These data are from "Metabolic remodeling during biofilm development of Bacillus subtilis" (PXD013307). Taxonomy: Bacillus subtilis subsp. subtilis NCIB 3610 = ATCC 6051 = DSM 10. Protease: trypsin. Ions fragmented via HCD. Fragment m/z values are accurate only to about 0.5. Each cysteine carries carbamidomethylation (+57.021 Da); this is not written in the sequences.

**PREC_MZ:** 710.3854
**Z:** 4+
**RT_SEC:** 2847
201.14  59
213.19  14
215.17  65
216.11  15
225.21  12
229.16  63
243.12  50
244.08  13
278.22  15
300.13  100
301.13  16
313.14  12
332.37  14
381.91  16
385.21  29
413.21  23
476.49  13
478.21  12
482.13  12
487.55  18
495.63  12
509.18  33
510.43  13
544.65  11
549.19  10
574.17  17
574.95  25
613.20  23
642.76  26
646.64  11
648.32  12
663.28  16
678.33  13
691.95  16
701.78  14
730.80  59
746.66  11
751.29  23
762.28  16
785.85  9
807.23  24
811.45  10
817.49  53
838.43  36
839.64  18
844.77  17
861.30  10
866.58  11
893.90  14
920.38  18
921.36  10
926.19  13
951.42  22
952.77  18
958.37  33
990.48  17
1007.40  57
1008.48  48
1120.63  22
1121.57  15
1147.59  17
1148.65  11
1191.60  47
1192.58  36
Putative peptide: ELFPDITVHVVEPAGSPVLSGGKPGAHK - 99%
Molecular formula: C129H204N34O38; Share of listed intensity explained: 24%; Source protein: Probable cysteine synthase (ytkP, O34476); Position in protein: 196-223; Taxon: Bacillus subtilis; Order not shown by the fragments: E1-L2, F3-D5, I6-H9, V10-E12, P13-S16, P17-V18, G21-K23, P24-K28
Matched peaks: 215.17 a2, 243.12 b2, 509.18 y5, 574.17 a5 or y12(2+), 730.80 y16(2+), 746.66 y23(3+), 751.29 y8, 838.43 y9, 893.90 y19(2+), 951.42 y10, 1147.59 y12, 1148.65 y12 13C